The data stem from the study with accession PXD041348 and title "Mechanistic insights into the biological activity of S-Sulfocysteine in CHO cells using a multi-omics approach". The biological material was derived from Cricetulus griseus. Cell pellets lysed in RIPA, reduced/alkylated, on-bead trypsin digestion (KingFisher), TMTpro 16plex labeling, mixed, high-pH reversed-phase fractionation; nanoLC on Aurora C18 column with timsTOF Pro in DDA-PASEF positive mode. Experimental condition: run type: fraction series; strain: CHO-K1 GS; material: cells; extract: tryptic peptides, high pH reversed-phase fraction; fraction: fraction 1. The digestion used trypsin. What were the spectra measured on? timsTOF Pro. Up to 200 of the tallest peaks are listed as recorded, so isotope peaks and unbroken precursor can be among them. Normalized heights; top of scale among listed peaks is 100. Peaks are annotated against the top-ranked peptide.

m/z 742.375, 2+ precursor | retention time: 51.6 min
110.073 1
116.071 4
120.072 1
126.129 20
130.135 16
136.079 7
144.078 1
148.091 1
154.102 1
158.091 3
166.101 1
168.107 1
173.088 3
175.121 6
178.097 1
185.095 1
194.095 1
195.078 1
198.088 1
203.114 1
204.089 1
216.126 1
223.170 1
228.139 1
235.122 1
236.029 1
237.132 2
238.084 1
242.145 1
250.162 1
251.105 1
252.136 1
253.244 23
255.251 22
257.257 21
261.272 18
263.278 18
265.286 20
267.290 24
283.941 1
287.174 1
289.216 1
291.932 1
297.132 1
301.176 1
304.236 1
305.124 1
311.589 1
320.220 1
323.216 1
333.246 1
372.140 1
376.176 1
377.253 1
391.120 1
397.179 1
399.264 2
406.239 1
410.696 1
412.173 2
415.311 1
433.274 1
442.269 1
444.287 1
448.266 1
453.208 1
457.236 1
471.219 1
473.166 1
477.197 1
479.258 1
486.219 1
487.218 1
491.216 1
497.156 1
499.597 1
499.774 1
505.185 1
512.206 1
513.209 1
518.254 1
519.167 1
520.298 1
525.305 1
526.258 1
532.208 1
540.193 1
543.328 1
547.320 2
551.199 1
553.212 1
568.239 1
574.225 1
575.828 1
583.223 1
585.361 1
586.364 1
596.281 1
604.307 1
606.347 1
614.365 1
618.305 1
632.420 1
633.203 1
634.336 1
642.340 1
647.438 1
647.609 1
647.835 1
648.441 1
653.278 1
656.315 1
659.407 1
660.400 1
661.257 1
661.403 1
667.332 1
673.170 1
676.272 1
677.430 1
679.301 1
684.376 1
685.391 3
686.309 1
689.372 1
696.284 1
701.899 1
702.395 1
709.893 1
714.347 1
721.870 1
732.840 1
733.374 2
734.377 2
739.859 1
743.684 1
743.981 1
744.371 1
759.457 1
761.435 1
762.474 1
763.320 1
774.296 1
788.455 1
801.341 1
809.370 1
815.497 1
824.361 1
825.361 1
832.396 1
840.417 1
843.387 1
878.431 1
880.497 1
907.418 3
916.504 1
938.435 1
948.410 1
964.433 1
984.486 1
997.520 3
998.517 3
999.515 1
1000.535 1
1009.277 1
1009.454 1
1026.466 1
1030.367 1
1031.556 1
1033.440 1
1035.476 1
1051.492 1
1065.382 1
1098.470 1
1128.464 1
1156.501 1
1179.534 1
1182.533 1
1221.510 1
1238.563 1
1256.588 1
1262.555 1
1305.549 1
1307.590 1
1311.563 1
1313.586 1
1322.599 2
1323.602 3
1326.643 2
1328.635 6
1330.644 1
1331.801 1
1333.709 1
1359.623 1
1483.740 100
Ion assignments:
m/z 126.129: tag reporter
m/z 130.135: tag reporter
m/z 136.079: imm. Y
m/z 175.121: y1
m/z 158.091: y1-17
m/z 547.320: b2
m/z 733.374: prec-18^2+
m/z 1051.492: y8
m/z 824.361: y6
m/z 568.239: y4
m/z 453.208: y3
m/z 660.400: b3
m/z 661.403: b3 M+1
m/z 825.361: y6 M+1
m/z 1031.556: b6
m/z 433.274: b1
Proposed peptide: [TMTpro]-QNLQQDYDR - probable
Modified residues: a TMTpro tag on the N-terminus
Elemental formula: C56[13C]7H99N17[15N]2O22
Share of listed intensity explained: 15%
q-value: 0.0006
Observed mass: 1482.735 Da
Residues whose order the peaks leave open: Y7-D8